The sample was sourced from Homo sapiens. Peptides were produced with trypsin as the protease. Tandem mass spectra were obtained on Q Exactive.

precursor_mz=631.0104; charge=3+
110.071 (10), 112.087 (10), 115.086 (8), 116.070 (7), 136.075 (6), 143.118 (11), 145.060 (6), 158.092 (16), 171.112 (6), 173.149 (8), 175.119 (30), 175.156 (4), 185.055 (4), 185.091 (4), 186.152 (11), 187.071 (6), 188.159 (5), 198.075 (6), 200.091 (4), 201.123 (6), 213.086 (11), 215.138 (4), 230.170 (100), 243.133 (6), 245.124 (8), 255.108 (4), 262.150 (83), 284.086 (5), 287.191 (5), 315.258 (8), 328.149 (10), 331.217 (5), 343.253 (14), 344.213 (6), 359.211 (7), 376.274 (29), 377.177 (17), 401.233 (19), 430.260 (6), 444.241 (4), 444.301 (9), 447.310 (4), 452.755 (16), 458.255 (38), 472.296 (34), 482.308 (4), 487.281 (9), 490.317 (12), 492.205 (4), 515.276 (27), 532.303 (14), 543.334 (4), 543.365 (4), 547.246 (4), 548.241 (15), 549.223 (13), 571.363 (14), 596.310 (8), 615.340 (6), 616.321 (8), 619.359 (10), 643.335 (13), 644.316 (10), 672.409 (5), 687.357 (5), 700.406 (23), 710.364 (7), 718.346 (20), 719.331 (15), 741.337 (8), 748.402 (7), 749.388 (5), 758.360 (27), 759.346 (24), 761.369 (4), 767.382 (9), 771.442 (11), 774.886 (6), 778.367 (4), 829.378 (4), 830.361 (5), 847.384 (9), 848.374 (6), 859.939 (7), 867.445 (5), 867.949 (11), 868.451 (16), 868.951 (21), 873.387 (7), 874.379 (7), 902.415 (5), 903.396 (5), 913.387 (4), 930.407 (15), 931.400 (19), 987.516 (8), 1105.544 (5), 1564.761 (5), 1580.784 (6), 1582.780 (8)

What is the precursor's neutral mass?
1890.009 Da, obtained as 3 × (m/z − 1.00728).

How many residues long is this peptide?
Residue count: 12.

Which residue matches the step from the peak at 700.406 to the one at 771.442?
Between the peaks lies a gap of 71.036, matching alanine (A), for which the residue mass is 71.037.

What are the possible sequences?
{"(+229.16)-LEVQ(+0.98)ATDREENK(+229.16)": 0.99}

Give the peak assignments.
112.087 -> R-NH3 immonium, 230.170 -> intact tag, 315.258 -> a1, 343.253 -> b1, 376.274 -> y1, 444.241 -> y5-NH3^2+, 444.301 -> a2, 452.755 -> y5^2+, 472.296 -> b2, 490.317 -> y2, 543.365 -> a3, 571.363 -> b3, 596.310 -> y8^2+, 619.359 -> y3, 672.409 -> a4, 700.406 -> b4, 710.364 -> y10^2+, 748.402 -> y4, 771.442 -> b5, 774.886 -> y11^2+, 987.516 -> b7

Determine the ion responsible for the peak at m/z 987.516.
At m/z 987.516: b7, corresponding to the first 7 residues (LEVQATD), charge 1+.

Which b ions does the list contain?
b1, b2, b3, b4, b5 and b7.